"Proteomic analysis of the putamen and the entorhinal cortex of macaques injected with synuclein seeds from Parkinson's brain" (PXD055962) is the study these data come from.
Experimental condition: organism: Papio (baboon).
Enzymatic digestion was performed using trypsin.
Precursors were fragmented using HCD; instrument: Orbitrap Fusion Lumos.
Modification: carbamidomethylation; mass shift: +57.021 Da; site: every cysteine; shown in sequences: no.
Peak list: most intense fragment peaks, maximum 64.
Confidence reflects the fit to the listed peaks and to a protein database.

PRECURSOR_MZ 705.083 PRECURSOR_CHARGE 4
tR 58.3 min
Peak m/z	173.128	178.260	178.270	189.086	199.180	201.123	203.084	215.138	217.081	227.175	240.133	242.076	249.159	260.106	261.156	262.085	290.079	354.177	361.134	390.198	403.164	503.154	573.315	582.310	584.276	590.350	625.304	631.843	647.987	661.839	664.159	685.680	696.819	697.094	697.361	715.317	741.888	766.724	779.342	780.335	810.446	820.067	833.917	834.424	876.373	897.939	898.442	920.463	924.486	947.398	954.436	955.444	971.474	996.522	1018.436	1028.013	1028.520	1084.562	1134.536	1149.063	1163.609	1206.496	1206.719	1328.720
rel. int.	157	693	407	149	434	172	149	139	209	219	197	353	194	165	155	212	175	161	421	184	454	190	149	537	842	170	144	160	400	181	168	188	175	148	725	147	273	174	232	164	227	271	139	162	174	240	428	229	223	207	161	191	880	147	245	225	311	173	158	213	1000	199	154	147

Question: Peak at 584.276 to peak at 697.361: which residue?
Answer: Delta = 113.085; match: leucine or isoleucine (L/I) (residue mass 113.084).

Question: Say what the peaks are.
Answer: internal-DT-CO 189.09, internal-LI-CO 199.18, internal-DT 217.08, internal-LI 227.18, internal-PAA 240.13, b(3)-H2O 242.08, y(2) 261.16, internal-TC 262.09, internal-CE 290.08, internal-PAAN 354.18, b(4) 361.13, y(3) 390.20, internal-CEL 403.16, b(5)-H2O 503.15, y(11)(2+) 582.31, y(5) 584.28, y(12)(2+) 631.84, y(17)(3+) 647.99, y(18)(3+) 685.68, y(6) 697.36, y(7) 810.45, b(8) 876.37, y(16)(2+) 897.94, y(16)(2+)+i 898.44, y(8) 924.49, y(17)(2+) 971.47, y(18)(2+) 1028.01, y(18)(2+)+i 1028.52, y(19)(2+) 1084.56, y(11) 1163.61

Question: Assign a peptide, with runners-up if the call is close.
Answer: GSDTCELIFEDCKVPAANILGHENK (near certain, 99%)

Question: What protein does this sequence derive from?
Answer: Isovaleryl-CoA dehydrogenase, mitochondrial (IVD, A0A096NTG2, Papio anubis), residues 250 to 274.

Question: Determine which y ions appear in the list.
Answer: y2, y3, y5, y6, y7, y8, y11, y12, y16, y17, y18 and y19.